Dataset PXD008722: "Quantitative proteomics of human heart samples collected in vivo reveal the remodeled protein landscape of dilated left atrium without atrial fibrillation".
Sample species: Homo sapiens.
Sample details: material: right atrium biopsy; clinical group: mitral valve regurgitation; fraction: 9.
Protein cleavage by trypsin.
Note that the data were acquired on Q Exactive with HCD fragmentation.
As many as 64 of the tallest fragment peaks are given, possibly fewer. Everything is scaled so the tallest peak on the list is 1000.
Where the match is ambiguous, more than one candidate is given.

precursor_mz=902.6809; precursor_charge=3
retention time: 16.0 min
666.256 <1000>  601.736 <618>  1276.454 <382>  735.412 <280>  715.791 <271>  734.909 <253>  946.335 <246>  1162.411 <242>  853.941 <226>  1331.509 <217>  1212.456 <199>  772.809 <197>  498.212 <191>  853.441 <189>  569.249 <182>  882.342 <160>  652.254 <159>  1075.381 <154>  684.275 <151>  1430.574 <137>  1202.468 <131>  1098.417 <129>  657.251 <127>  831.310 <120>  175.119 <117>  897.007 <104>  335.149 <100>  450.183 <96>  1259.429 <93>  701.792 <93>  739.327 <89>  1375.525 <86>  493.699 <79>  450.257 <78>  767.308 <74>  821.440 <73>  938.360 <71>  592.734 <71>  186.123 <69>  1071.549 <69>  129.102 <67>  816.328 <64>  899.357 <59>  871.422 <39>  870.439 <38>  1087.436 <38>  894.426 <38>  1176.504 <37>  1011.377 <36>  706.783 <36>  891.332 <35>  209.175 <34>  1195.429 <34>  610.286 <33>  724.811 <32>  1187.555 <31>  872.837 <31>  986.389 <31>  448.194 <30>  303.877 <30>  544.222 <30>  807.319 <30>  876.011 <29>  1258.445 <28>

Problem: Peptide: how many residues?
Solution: 22 residues in total.

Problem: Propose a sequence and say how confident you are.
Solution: {"VGRHC[+57.0215]EC[+57.0215]STDEVNSEDM[+15.9949]DAYC[+57.0215]R": "almost certain, 99%"}

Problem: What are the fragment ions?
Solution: a2 at 129.102, y1 at 175.119, y2 at 335.149, b7++ at 450.183, b4 at 450.257, b8++ at 493.699, y3 at 498.212, b9++ at 544.222, y4 at 569.249, b10-H2O++ at 592.734, b10++ at 601.736, b5 at 610.286, b11-H2O++ at 657.251, b11++ at 666.256, y5 at 684.275, b12-H2O++ at 706.783, b12++ at 715.791, b6 at 739.327, y6-CH4SO at 767.308, b13++ at 772.809, b14-H2O++ at 807.319, b14++ at 816.328, y6 at 831.310, y7-CH4SO at 882.342, parent-NH3+++ at 897.007, b7 at 899.357, b16++ at 938.360, y7 at 946.335, b8 at 986.389, y8-CH4SO at 1011.377, y8 at 1075.381, b9 at 1087.436, y9-CH4SO at 1098.417, y9 at 1162.411, b10 at 1202.468, y10-CH4SO at 1212.456, y10-H2O at 1258.445, y10-NH3 at 1259.429, y10 at 1276.454, b11 at 1331.509, y11 at 1375.525, b12 at 1430.574